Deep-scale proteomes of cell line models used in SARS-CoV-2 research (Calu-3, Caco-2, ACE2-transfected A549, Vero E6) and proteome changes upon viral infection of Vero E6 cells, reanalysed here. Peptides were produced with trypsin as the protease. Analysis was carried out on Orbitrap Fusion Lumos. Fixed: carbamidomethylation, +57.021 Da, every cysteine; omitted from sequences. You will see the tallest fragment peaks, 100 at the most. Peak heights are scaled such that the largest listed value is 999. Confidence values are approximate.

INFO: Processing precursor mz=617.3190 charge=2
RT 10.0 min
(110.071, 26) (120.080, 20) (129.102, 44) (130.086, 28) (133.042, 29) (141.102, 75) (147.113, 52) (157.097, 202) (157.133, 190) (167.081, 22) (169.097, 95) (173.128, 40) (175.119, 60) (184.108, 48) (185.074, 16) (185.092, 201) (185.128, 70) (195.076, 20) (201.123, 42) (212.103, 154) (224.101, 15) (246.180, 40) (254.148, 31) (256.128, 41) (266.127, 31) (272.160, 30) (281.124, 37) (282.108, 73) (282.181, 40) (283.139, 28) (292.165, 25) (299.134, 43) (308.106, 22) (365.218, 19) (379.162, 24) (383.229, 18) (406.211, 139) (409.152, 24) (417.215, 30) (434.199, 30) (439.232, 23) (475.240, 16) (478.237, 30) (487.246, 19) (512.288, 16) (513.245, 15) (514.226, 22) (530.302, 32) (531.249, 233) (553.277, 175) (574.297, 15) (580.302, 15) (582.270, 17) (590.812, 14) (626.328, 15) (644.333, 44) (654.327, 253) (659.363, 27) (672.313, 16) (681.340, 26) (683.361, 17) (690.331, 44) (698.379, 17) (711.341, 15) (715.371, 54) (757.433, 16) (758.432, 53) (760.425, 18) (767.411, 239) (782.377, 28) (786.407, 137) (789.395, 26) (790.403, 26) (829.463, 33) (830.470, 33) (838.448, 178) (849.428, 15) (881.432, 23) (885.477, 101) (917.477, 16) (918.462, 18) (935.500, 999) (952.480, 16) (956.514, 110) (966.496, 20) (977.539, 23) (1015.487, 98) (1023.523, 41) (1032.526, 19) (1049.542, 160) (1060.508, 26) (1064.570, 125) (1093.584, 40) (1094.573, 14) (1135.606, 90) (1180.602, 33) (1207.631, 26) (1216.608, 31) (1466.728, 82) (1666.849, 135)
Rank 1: SPNPALTFCVK (prob. 99%)
Modifications: only the fixed ones | Formula: C55H88N14O16S | Calculated monoisotopic mass: 1232.6223 Da | Mass error: +0.9 ppm | Intensity explained: 55% | Bond coverage: 9 of 10 | Measured neutral mass: 1232.623 Da
Marked peaks:
m/z 120.08: imm(F)
m/z 129.10: y(1)-H2O+
m/z 130.09: y(1)-NH3+
m/z 133.04: imm(C(cam))
m/z 141.10: internal PA-CO
m/z 147.11: y(1)+
m/z 157.10: a(2)+
m/z 167.08: b(2)-H2O+
m/z 169.10: internal PA
m/z 184.11: internal PN-CO
m/z 185.09: b(2)+
m/z 212.10: internal PN
m/z 246.18: y(2)+
m/z 281.12: b(3)-H2O+
m/z 282.11: b(3)-NH3+
m/z 282.18: internal PAL
m/z 283.14: internal NPA
m/z 299.13: b(3)+
m/z 308.11: internal FC
m/z 379.16: b(4)-NH3+
m/z 383.23: internal PALT
m/z 406.21: y(3)+
m/z 409.15: internal TFC
m/z 553.28: y(4)+
m/z 580.30: b(6)+
m/z 654.33: y(5)+
m/z 690.33: internal PALTFC
m/z 767.41: y(6)+
m/z 838.45: y(7)+
m/z 935.50: y(8)+
m/z 1032.53: y(9)-NH3+
m/z 1049.54: y(9)+
Further peaks fit a co-eluting peptide: ALSLSQASHAVAALPSGDR, 3+, precursor 617.66. Ions: y(1)+ 175.12, b(2)+ 185.13, b(3)+ 272.16, y(4)+ 434.20, y(5)+ 531.25, y(6)+ 644.33, y(7)+ 715.37, y(8)+ 786.41, y(9)+ 885.48, y(10)+ 956.51, b(10)+ 966.50, y(12)+ 1180.60, y(15)+ 1466.73, y(17)+ 1666.85